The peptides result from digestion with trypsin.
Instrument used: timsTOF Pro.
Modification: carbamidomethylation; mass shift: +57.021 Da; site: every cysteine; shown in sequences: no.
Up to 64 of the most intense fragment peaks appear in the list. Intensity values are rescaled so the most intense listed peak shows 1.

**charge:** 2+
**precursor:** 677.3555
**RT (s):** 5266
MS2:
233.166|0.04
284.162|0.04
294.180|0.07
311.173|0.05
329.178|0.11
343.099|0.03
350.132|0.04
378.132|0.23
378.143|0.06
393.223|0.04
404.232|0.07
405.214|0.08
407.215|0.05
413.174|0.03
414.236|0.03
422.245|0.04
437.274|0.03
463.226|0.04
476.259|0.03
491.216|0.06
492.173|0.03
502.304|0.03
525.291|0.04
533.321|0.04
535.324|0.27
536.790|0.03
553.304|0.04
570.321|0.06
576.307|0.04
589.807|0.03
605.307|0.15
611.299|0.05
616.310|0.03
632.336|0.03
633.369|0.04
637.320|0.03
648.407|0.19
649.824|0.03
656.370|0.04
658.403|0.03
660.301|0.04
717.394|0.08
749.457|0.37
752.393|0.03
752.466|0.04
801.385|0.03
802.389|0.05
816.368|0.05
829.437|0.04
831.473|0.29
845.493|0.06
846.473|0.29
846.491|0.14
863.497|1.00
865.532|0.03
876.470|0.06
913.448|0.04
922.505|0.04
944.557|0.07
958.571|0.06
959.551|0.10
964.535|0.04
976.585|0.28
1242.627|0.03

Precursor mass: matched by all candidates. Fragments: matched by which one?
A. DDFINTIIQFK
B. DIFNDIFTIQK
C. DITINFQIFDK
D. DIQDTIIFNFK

A, DDFINTIIQFK.

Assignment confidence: 99%
Fragment assignments:
863.497 y7
749.457 y6
846.473 y7-NH3
976.585 y8
535.324 y4
378.132 b3
648.407 y5
959.551 y8-NH3
405.214 y3-NH3
404.232 y3-H2O
294.180 y2
845.493 y7-H2O
491.216 b4
958.571 y8-H2O
422.245 y3
350.132 a3
801.385 b7-H2O
502.304 IIQF internal
Looks chimeric with: FMEILIPDAFR [z=2] - y3 393.223, y5 605.307, y7 831.473, y8 944.557